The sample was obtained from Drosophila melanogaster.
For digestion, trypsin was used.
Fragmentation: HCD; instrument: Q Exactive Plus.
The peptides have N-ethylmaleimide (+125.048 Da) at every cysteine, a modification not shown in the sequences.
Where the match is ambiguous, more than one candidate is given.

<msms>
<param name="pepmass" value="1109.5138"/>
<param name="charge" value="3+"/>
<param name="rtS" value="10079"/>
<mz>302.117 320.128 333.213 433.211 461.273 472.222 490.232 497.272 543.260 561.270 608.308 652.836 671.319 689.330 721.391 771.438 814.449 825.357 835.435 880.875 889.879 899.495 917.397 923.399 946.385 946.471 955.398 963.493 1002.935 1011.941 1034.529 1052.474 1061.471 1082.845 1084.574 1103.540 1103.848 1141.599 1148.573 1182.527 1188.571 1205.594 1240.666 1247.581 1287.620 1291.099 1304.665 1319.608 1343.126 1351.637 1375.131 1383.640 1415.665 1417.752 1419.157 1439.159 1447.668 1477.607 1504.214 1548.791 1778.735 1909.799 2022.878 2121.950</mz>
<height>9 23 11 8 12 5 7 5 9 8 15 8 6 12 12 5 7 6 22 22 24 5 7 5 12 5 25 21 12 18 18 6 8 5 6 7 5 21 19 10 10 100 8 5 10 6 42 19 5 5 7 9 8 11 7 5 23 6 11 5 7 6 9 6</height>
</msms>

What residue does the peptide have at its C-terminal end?
K (lysine).

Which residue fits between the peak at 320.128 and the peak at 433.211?
The difference is 113.083, which corresponds to leucine or isoleucine (L/I), residue mass 113.084.

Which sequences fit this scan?
#1 ATM[+15.9949]LGAQGSDEDREATEMLVGNAQNLM[+15.9949]QSVK 99%

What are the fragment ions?
* 302.117 = b3-H2O
* 320.128 = b3
* 333.213 = y3
* 433.211 = b4
* 461.273 = y4
* 472.222 = b5-H2O
* 490.232 = b5
* 497.272 = b6-CH4SO
* 543.260 = b6-H2O
* 561.270 = b6
* 608.308 = y5
* 652.836 = y12++
* 671.319 = b7-H2O
* 689.330 = b7
* 721.391 = y6
* 771.438 = y7-CH4SO
* 825.357 = b16++
* 835.435 = y7
* 880.875 = b17-H2O++
* 889.879 = b17++
* 899.495 = y8-CH4SO
* 946.385 = b18-H2O++
* 946.471 = y8-NH3
* 955.398 = b18++
* 963.493 = y8
* 1002.935 = b19-H2O++
* 1011.941 = b19++
* 1034.529 = y9
* 1052.474 = b20-H2O++
* 1061.471 = b20++
* 1084.574 = y10-CH4SO
* 1103.848 = precursor-NH3+++
* 1141.599 = y11-CH4SO
* 1148.573 = y10
* 1182.527 = b23++
* 1188.571 = y11-NH3
* 1205.594 = y11
* 1240.666 = y12-CH4SO
* 1247.581 = y22++
* 1291.099 = y23++
* 1304.665 = y12
* 1319.608 = y24++
* 1351.637 = y25-CH4SO++
* 1375.131 = y25-NH3++
* 1383.640 = y25++
* 1415.665 = y27-CH4SO++
* 1417.752 = y13
* 1419.157 = y26++
* 1439.159 = y27-NH3++
* 1447.668 = y27++
* 1504.214 = y28++
* 1548.791 = y14
* 1778.735 = b17
* 1909.799 = b18
* 2022.878 = b19
* 2121.950 = b20